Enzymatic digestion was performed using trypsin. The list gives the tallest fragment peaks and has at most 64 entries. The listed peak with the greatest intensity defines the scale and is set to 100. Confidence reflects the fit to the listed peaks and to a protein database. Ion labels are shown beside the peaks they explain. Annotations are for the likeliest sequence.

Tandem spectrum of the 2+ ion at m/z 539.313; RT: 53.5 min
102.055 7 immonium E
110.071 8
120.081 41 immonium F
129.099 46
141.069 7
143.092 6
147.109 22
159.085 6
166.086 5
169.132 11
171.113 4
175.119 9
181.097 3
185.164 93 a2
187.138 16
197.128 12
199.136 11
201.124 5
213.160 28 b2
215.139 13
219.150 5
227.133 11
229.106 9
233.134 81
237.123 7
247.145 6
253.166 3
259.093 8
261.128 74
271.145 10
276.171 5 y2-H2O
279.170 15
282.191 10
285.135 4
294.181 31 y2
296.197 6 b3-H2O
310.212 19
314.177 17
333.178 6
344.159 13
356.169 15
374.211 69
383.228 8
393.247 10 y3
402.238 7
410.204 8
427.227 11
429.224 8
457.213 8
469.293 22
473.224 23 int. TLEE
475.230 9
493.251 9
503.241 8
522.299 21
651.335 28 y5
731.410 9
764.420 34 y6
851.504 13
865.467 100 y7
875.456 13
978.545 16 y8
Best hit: VLTLEEVFK
Confidence: 99%
Modifications: none; Formula: C51H84N10O15; Theoretical neutral mass: 1076.6118 Da; Matched intensity: 37%; Bonds covered: 6 of 8; Neutral mass: 1076.611 Da; Order not fixed by the main ion series: F8-K9